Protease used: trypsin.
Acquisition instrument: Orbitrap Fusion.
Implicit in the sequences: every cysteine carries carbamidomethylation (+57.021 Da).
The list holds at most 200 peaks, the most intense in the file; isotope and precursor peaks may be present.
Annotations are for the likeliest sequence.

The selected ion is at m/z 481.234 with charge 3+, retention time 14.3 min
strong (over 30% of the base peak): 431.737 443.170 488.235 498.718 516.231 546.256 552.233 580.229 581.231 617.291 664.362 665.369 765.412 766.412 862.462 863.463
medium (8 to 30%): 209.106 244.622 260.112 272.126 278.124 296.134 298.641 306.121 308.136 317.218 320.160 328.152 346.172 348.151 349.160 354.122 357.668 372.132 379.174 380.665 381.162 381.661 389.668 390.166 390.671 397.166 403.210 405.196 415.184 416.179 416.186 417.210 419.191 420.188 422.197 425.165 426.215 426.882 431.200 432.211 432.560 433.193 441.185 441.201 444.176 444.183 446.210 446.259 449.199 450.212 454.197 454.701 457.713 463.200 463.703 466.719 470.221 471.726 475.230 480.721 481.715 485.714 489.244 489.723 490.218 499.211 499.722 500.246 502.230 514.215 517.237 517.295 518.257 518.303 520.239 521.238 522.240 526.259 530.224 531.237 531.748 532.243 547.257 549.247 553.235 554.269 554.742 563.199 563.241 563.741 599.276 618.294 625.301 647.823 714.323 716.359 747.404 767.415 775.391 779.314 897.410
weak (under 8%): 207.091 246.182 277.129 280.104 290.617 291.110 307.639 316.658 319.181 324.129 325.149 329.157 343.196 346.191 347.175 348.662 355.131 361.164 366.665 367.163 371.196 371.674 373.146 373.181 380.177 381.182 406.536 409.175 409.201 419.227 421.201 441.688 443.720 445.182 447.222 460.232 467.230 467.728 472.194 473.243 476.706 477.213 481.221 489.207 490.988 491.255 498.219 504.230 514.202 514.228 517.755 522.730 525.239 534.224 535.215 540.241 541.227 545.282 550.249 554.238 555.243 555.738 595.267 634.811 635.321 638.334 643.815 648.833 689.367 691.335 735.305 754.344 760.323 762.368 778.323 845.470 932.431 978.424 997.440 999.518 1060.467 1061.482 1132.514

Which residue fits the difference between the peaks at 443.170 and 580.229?
Subtraction gives 137.059, which matches the residue mass of histidine (H) (137.059).

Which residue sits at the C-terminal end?
K (lysine).

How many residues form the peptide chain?
Peptide length = 13 residues.

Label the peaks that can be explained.
765.412 → y7
580.229 → b5
664.362 → y6
552.233 → a5
443.170 → b4
862.462 → y8
617.291 → internal-PTFAEA
498.718 → b9^2
516.231 → b5-CH4SO
665.369 → y6 13C
863.463 → y8 13C
766.412 → y7 13C
581.231 → b5 13C
431.737 → y8^2
546.256 → internal-PTFAE
389.668 → b7^2
517.295 → y5
454.197 → b8-H2O^2
372.132 → b3
563.241 → b10^2
647.823 → y12^2
449.199 → internal-TFAE
463.200 → b8^2
417.210 → internal-PTFA
563.741 → b10^2 13C
354.122 → b3-H2O
446.259 → y4
463.703 → b8^2 13C
444.176 → b4 13C
454.701 → b8-H2O^2 13C
518.303 → y5 13C
553.235 → a5 13C
317.218 → y3
618.294 → internal-PTFAEA 13C
517.237 → b5-CH4SO 13C
346.172 → internal-PTF
278.124 → internal-SHA-H2O
296.134 → internal-SHA
433.193 → internal-SHAH
308.136 → b3-CH4SO
547.257 → internal-PTFAE 13C
425.165 → b4-H2O
747.404 → y7-H2O
403.210 → y11^3
320.160 → internal-TFA
767.415 → y7 13C2
419.191 → internal-FAEA
348.151 → internal-FAE
390.166 → b7^2 13C
380.665 → b7-H2O^2
475.230 → precursor-H2O^3
978.424 → b9-H2O
445.182 → b4 13C2
290.617 → b5^2
347.175 → internal-PTF 13C
491.255 → y9-H2O^2
246.182 → y2
554.238 → a5 13C2
760.323 → b7-H2O
1132.514 → b11-CH4SO
999.518 → y9
778.323 → b7
932.431 → b9-CH4SO

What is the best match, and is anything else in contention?
1. M(+15.99)SHAHPTFAEAVK (confident)